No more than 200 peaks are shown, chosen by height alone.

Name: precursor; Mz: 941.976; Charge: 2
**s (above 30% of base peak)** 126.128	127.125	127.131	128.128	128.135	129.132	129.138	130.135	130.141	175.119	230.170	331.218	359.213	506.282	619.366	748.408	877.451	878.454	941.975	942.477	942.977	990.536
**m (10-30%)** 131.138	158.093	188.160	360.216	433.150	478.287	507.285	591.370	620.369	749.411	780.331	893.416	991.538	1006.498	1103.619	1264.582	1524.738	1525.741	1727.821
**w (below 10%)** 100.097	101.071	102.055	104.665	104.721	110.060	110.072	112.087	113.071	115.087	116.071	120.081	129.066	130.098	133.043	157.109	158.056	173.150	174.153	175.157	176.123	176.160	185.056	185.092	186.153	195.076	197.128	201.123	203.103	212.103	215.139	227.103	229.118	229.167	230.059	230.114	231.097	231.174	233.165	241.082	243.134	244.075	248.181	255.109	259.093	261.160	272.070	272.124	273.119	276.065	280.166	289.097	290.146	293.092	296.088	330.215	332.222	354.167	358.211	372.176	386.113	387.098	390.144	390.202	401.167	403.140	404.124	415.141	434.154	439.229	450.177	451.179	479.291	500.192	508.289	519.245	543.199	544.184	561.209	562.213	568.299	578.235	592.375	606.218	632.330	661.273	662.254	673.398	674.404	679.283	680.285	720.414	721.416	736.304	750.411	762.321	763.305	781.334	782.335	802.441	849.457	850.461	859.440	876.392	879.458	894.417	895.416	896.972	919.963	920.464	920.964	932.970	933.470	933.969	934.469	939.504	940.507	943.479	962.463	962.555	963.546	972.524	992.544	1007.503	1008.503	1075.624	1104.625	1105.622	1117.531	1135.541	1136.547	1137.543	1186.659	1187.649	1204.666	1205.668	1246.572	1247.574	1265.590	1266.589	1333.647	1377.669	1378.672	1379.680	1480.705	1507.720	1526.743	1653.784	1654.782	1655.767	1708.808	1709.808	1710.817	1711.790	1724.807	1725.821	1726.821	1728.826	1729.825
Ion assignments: 175.119 y1 +R; 290.146 y2 +D; 450.177 y3 +C[Carbamidomethyl]; 578.235 y4 +Q; 679.283 y5 +T; 780.331 y6 +T; 893.416 y7 +L; 1006.498 y8 +L; 1135.541 y9 +E; 1264.582 y10 +E; 1377.669 y11 +L; 1524.738 y12 +F; 359.213 b1 +[TMT6plex]-Q[Deamidated]; 506.282 b2 +F; 619.366 b3 +L; 748.408 b4 +E; 877.451 b5 +E; 990.536 b6 +L; 1103.619 b7 +L; 1204.666 b8 +T; 157.109 y1-H2O; 158.093 y1-NH3; 273.119 y2-NH3; 433.150 y3-NH3; 561.209 y4-NH3; 661.273 y5-H2O; 662.254 y5-NH3; 762.321 y6-H2O; 763.305 y6-NH3; 876.392 y7-NH3; 1117.531 y9-H2O; 1246.572 y10-H2O; 1507.720 y12-NH3; 859.440 b5-H2O; 972.524 b6-H2O; 1186.659 b8-H2O; 331.218 a1; 478.287 a2; 591.370 a3; 720.414 a4; 849.457 a5; 1075.624 a7; 932.970 p-H2O++; 941.975 p++; 185.092 int(TT-H2O); 197.128 int(LT-H2O); 203.103 int(TT); 212.103 int(TQ-H2O); 215.139 int(LT); 230.114 int(TQ); 231.097 int(EE-CO); 233.165 int(FL-CO); 241.082 int(EE-H2O); 243.134 int(LE); 259.093 int(EE); 261.160 int(FL); 276.065 int(C[Carbamidomethyl]D); 289.097 int(QC[Carbamidomethyl]); 354.167 int(LEE-H2O); 372.176 int(LEE); 390.144 int(TQC[Carbamidomethyl]); 390.202 int(FLE); 404.124 int(QC[Carbamidomethyl]D); 519.245 int(FLEE); 101.071 imm Q; 102.055 imm E; 112.087 imm R-NH3; 120.081 imm F; 133.043 imm C(cam); 230.170 intact tag; 126.128 reporter; 127.125 reporter; 127.131 reporter; 128.128 reporter; 128.135 reporter; 129.132 reporter; 129.138 reporter; 130.135 reporter; 130.141 reporter; 131.138 reporter; 176.123 y1 iso1; 231.174 intact tag iso1; 332.222 a1 iso1; 360.216 b1 iso1; 434.154 y3-NH3 iso1; 451.179 y3 iso1; 479.291 a2 iso1; 507.285 b2 iso1; 508.289 b2 iso2; 562.213 y4-NH3 iso1; 592.375 a3 iso1; 620.369 b3 iso1; 680.285 y5 iso1; 721.416 a4 iso1; 749.411 b4 iso1; 750.411 b4 iso2; 781.334 y6 iso1; 782.335 y6 iso2; 850.461 a5 iso1; 878.454 b5 iso1; 879.458 b5 iso2; 894.417 y7 iso1; 895.416 y7 iso2; 933.470 p-H2O++ iso1; 933.969 p-H2O++ iso2; 934.469 p-H2O++ iso3; 942.477 p++ iso1; 942.977 p++ iso2; 943.479 p++ iso3; 991.538 b6 iso1; 992.544 b6 iso2; 1007.503 y8 iso1; 1008.503 y8 iso2; 1104.625 b7 iso1; 1105.622 b7 iso2; 1136.547 y9 iso1; 1137.543 y9 iso2; 1205.668 b8 iso1; 1247.574 y10-H2O iso1; 1265.590 y10 iso1; 1266.589 y10 iso2; 1378.672 y11 iso1; 1379.680 y11 iso2; 1525.741 y12 iso1; 1526.743 y12 iso2
Match: [TMT6plex]-Q[Deamidated]FLEELLTTQC[Carbamidomethyl]DR
P(correct): 99%
Modifications: a TMT 6/10/11-plex tag on the N-terminus, deamidation on Q1 and carbamidomethylation on C11 | Molecular formula: C78[13C]4H132N19[15N]O28S | Calculated monoisotopic mass: 1881.9345 Da | Matched intensity: 88% | Cleavages seen: 12 of 12 | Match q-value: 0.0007 | Residues whose order the peaks leave open: none

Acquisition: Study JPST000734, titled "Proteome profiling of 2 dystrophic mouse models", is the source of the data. Sample from Mus musculus. Sample details: strain: C57BL/6 background; material: tibialis anterior muscle; health: mixed: healthy and Duchenne muscular dystrophy models; multiplexed genotypes: wild type, mdx, mdx52 (3 mice each); fraction: IEF fraction 15. Proteins were subjected to digestion with trypsin. Instrument = Q Exactive; fragmentation = HCD.